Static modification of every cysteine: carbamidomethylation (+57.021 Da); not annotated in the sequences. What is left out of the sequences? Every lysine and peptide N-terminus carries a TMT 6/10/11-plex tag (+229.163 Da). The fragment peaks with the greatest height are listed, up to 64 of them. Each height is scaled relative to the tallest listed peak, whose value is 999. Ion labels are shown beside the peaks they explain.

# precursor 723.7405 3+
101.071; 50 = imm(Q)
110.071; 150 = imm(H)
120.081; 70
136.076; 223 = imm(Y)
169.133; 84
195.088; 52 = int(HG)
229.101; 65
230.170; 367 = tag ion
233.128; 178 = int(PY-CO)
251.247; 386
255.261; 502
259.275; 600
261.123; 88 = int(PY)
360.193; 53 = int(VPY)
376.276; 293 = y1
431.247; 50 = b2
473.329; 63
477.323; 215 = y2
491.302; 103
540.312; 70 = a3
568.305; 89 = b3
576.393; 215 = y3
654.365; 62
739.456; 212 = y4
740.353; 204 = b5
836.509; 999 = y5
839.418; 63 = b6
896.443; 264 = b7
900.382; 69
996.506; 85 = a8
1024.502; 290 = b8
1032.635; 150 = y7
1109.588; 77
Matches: {"NSHGDVGQIPVPYVTK": "99%"}
Molecular formula: C92[13C]8H159N23[15N]2O28 | Explained intensity: 68% | Backbone bonds with an ion: 12 of 15 | Protein match: Proto-oncogene C-crk (MGAL_10B014423, A0A8B6EKI7) | Position in protein: 148-163 | Species: Mytilus galloprovincialis | Measured neutral mass: 2168.200 Da | Residues the ladder does not order: N1-S2, G4-D5, P10-V11

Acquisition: Species: Mytilus galloprovincialis. The sample: run type: fraction series; material: gills; mixed conditions: control, solvent control (acetone) and TDCPP 10 µg/L at 7 and 28 days; extract: high pH reversed-phase peptide fraction; fraction: fraction 7. Proteolysis was carried out with trypsin. The instrument in this experiment was LTQ Orbitrap Elite.